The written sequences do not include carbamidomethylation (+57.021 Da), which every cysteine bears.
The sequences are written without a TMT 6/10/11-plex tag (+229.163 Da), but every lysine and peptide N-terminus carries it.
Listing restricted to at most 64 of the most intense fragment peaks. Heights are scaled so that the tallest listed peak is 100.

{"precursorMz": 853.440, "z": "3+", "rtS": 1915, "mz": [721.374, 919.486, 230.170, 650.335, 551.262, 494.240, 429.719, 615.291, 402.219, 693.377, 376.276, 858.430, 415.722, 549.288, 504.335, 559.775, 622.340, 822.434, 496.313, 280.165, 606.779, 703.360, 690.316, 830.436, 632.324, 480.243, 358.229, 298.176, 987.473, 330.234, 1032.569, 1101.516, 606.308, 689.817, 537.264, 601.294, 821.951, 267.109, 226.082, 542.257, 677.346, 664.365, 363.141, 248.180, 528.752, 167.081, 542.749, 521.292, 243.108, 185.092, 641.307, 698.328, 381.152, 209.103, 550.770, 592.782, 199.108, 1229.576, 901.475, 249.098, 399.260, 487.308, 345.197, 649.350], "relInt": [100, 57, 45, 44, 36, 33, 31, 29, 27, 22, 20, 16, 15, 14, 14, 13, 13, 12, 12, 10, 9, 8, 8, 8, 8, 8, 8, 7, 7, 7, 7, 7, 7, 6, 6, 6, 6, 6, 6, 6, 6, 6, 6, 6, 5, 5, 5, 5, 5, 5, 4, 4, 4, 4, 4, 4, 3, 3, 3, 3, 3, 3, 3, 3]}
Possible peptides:
- GDFTAHENQPSLLPTGCQK	99%
Formula: C105[13C]8H178N28[15N]2O35S | Cleavages seen: 14 of 18 | Organism: Rattus norvegicus | Residues the ladder does not order: G1-D2, P10-L12, T15-G16
Peak assignments: [(376.28, "y1 +K"), (504.34, "y2 +Q"), (664.37, "y3 +C"), (822.43, "y5 +TG"), (919.49, "y6 +P"), (1032.57, "y7 +L"), (402.22, "b2 +GD"), (549.29, "b3 +F"), (650.34, "b4 +T"), (721.37, "b5 +A"), (858.43, "b6 +H"), (429.72, "b6(2+)"), (987.47, "b7 +E"), (494.24, "b7(2+)"), (1101.52, "b8 +N"), (551.26, "b8(2+)"), (1229.58, "b9 +Q"), (615.29, "b9(2+)"), (487.31, "y2-NH3"), (901.48, "y6-H2O"), (632.32, "b4-H2O"), (703.36, "b5-H2O"), (542.26, "b8-H2O(2+)"), (542.75, "b8-NH3(2+)"), (606.78, "b9-NH3(2+)"), (698.33, "b11-H2O(2+)"), (521.29, "a3"), (622.34, "a4"), (693.38, "a5"), (830.44, "a6"), (167.08, "int(PS-H2O)"), (185.09, "int(PS)"), (199.11, "int(PT)"), (209.10, "int(AH)"), (243.11, "int(NQ)"), (249.10, "int(HE-H2O)"), (267.11, "int(HE)"), (280.17, "int(PSL-H2O)"), (298.18, "int(PSL)"), (363.14, "int(HEN-H2O)"), (381.15, "int(HEN)"), (230.17, "cleaved tag")]

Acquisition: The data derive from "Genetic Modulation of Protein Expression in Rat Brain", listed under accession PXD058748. Species: Rattus norvegicus. The sample: material: whole brain. Protein cleavage by trypsin. These are HCD spectra acquired on Orbitrap Fusion.